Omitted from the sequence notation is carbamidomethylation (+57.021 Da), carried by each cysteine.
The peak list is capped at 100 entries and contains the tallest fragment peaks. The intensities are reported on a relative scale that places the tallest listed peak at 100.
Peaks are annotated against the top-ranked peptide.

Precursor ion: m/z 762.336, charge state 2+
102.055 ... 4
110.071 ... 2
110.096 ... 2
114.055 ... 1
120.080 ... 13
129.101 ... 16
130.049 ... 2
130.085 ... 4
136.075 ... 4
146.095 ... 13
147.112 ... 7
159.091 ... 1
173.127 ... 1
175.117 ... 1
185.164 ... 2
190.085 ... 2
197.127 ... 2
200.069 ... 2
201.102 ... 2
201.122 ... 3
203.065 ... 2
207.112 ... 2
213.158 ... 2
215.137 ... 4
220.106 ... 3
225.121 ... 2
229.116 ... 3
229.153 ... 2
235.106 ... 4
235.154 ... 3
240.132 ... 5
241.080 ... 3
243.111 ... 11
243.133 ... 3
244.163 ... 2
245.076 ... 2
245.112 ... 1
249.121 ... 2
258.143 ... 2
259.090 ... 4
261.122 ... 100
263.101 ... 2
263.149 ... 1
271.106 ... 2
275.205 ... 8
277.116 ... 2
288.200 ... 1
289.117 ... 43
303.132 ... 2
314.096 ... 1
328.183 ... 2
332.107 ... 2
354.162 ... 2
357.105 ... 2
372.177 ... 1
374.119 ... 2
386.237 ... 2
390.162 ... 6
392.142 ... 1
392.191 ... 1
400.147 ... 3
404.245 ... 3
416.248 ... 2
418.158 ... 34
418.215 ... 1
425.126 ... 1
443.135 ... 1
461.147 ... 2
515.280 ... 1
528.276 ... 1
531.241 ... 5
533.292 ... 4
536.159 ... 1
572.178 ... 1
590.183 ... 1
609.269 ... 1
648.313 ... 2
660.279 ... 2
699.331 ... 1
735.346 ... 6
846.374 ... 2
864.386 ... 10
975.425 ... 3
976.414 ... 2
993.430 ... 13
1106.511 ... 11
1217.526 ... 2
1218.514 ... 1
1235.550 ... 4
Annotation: 261.122 = a(2), 289.117 = b(2), 418.158 = b(3), 129.101 = y(1)-H2O, 120.080 = immonium F, 993.430 = y(8), 1106.511 = y(9), 864.386 = y(7), 275.205 = y(2), 147.112 = y(1), 735.346 = y(6), 390.162 = a(3), 531.241 = b(4), 240.132 = int EK-H2O, 1235.550 = y(10), 215.137 = int EL-CO, 533.292 = y(4), 102.055 = immonium E, 259.090 = int EE, 130.085 = y(1)-NH3, 243.133 = int EL, 404.245 = y(3), 400.147 = b(3)-H2O, 975.425 = y(8)-H2O, 241.080 = int EE-H2O, 225.121 = int EL-H2O, 386.237 = y(3)-H2O, 846.374 = y(7)-H2O, 245.076 = int DE, 461.147 = int EESD, 271.106 = b(2)-H2O, 332.107 = int ESD, 249.121 = int FE-CO, 277.116 = int FE, 258.143 = int EK, 648.313 = y(5), 374.119 = int DEE, 203.065 = int SD, 660.279 = b(5), 314.096 = int ESD-H2O, 609.269 = y(10)-H2O^2, 515.280 = y(4)-H2O, 114.055 = a(1)
Peptide call: [Delta:H(2)C(2)]-DFELEESDEEKK
Confidence in the match: moderate, 80%
Measured neutral mass: 1522.657 Da

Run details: Derived from Saccharomycopsis capsularis. The proteins underwent trypsin digestion. The spectra come from Q Exactive, and fragmentation was by HCD.